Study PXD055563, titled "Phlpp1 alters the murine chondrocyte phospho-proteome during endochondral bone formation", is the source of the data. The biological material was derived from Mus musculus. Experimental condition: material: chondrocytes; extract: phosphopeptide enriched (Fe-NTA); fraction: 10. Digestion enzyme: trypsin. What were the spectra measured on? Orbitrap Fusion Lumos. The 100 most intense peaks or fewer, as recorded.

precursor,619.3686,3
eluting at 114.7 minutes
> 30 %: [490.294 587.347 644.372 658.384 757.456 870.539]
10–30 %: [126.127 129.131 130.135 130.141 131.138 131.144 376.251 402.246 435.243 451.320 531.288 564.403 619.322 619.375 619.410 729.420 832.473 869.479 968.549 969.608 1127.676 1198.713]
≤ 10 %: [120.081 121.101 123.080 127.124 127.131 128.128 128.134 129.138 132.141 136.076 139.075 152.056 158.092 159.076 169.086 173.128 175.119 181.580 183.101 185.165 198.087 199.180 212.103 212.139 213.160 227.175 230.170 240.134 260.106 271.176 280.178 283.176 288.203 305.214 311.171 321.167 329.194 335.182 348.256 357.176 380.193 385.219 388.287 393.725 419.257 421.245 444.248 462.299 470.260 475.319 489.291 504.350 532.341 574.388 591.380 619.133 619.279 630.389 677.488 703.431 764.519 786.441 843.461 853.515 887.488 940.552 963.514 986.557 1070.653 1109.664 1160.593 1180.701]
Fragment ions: 126.127: reporter; 127.124: reporter; 127.131: reporter; 128.128: reporter; 128.134: reporter; 129.131: reporter; 129.138: reporter; 130.135: reporter; 130.141: reporter; 131.138: reporter; 131.144: reporter; 132.141: reporter; 158.092: y1-NH3; 159.076: int. GT; 175.119: y1; 185.165: int. VI-CO; 199.180: int. IL-CO; 212.103: int. NP; 213.160: int. VI; 227.175: int. IL; 240.134: int. PAA; 271.176: y2-NH3; 288.203: y2; 305.214: whole tag; 348.256: a1; 357.176: int. LEN; 376.251: b1; 385.219: y3-NH3; 402.246: y3; 462.299: a2; 470.260: int. LLEN; 490.294: b2; 531.288: y4; 587.347: b3; 630.389: a4; 644.372: y5; 658.384: b4; 729.420: b5; 757.456: y6; 786.441: b6; 853.515: y7-NH3; 869.479: b7-H2O; 870.539: y7; 887.488: b7; 968.549: b8-H2O; 969.608: y8; 986.557: b8; 1070.653: y9; 1109.664: y10-H2O; 1127.676: y10; 1180.701: y11-H2O; 1198.713: y11
Call: [TMTpro]-ANPAAGTVILLENLR
Est. probability: 0.99
Chemical formula: C76[13C]7H143N21[15N]2O24 | Theoretical neutral mass: 1855.0852 Da | Matched intensity: 72% | Cleavages seen: 14 of 14 | Species: Mus musculus | Neutral mass: 1855.084 Da | Order not shown by the fragments: none